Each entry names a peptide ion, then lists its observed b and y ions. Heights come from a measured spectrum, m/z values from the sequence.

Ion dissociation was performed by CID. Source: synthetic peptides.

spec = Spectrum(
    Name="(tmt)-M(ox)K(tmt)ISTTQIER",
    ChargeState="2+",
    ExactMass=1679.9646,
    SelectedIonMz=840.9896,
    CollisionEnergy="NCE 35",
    mass=np.array([304.162, 377.206, 417.246, 545.304, 632.870, 646.352, 652.890, 689.412, 734.464, 747.400, 753.934, 834.432, 847.548, 934.580, 947.516, 1035.627, 1136.675, 1264.734, 1304.774, 1377.818, 1506.860]),
    h=np.array([50, 200, 150, 150, 250, 250, 250, 350, 900, 300, 700, 350, 150, 100, 300, 100, 50, 100, 400, 200, 1000]),
    ann=["y2", "b1", "y3", "y4", "b7^2+", "y5", "y9^2+", "b8^2+", "b2", "y6", "b9^2+", "y7", "b3", "b4", "y8", "b5", "b6", "b7", "y9", "b8", "b9"]
)

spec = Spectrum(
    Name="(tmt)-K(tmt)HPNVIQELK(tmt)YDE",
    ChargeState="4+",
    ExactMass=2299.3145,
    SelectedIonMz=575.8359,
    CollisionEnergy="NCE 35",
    mass=np.array([263.087, 345.555, 383.250, 426.151, 448.750, 506.645, 517.829, 625.731, 638.401, 680.085, 702.922, 718.428, 724.487, 759.464, 783.409, 896.493, 1025.535]),
    h=np.array([50, 20, 40, 190, 20, 210, 60, 1000, 40, 670, 110, 290, 20, 10, 70, 10, 10]),
    ann=["y2", "b5^3+", "b6^3+", "y3", "y5^2+", "b9^3+", "b5^2+", "b10^3+", "b7^2+", "b11^3+", "b8^2+", "b12^3+", "b2", "b9^2+", "y4", "y5", "y6"]
)

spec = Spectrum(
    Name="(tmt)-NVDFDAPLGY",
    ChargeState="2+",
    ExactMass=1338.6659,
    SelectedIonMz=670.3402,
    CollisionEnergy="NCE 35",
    mass=np.array([239.103, 443.282, 449.239, 520.277, 558.308, 635.304, 705.377, 782.372, 820.404, 891.441, 1101.578, 1158.599]),
    h=np.array([30, 10, 670, 50, 20, 20, 20, 10, 70, 1000, 70, 30]),
    ann=["y2", "b2", "y4", "y5", "b3", "y6", "b4", "y7", "b5", "b6", "b8", "b9"]
)